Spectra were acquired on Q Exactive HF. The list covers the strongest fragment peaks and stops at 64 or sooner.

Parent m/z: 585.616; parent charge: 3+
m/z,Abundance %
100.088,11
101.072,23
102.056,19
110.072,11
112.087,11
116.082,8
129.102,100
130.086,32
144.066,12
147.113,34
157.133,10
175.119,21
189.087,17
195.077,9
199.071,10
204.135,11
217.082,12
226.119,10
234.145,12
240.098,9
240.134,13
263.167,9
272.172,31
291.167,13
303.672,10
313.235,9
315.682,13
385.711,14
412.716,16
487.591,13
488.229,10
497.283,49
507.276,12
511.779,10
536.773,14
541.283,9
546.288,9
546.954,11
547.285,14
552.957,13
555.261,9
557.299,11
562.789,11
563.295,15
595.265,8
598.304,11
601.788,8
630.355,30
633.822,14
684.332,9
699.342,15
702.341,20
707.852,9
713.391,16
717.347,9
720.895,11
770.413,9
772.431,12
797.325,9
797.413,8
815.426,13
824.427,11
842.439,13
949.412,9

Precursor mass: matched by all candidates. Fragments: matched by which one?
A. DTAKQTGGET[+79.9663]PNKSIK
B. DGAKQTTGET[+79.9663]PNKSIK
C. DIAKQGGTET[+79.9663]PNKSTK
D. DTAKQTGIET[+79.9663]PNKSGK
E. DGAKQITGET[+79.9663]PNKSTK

D, that is, DTAKQTGIET[+79.9663]PNKSGK. How many b and y ions match? 3 for A, 2 for B, 1 for C, 8 for D and 1 for E.

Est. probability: 99%
Peak assignments:
  101.072 imm Q
  102.056 imm E
  129.102 y1-H2O
  130.086 y1-NH3
  147.113 y1
  189.087 a2
  199.071 b2-H2O
  204.135 y2
  217.082 b2
  291.167 y3
  315.682 y6^2+
  552.957 precursor-H3PO4^3+
  557.299 y11-H3PO4^2+
  630.355 y6
  684.332 b7-H2O
  702.341 b7
  713.391 y7-H3PO4
  720.895 y14-H3PO4^2+
  797.413 b8-H2O
  815.426 b8
  842.439 y8-H3PO4